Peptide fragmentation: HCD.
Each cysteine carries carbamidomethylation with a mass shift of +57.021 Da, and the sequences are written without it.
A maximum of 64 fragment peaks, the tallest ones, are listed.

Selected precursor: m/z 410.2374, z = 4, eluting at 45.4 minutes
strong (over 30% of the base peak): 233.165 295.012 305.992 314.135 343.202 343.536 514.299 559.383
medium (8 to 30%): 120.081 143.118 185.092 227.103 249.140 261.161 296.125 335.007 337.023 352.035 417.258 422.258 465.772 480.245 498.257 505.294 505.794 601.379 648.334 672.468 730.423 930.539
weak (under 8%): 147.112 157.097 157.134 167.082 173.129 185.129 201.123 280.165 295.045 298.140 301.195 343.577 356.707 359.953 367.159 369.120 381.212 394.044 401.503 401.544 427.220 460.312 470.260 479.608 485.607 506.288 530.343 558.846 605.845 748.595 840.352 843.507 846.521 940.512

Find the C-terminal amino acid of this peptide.
That is lysine (K).

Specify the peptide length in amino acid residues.
Peptide length = 15 residues.

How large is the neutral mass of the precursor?
Neutral mass: 1636.920 Da; formula: (m/z − 1.00728) × 4.

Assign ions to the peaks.
147.112 y1; 417.258 y3; 530.343 y4; 601.379 y5; 301.195 y5++; 730.423 y6; 843.507 y7; 422.258 y7++; 930.539 y8; 465.772 y8++; 514.299 y9++; 343.202 y9+++; 185.129 b2; 498.257 b5; 356.707 y6-H2O++; 505.294 y9-H2O++; 605.845 y11-NH3++; 480.245 b5-H2O; 157.134 a2; 470.260 a5; 296.125 internal PES-H2O; 298.140 internal APE; 314.135 internal PES; 427.220 internal PESI

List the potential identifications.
{"IAPESIPSLEALNRK": "99%"}

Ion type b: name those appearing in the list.
b2 and b5.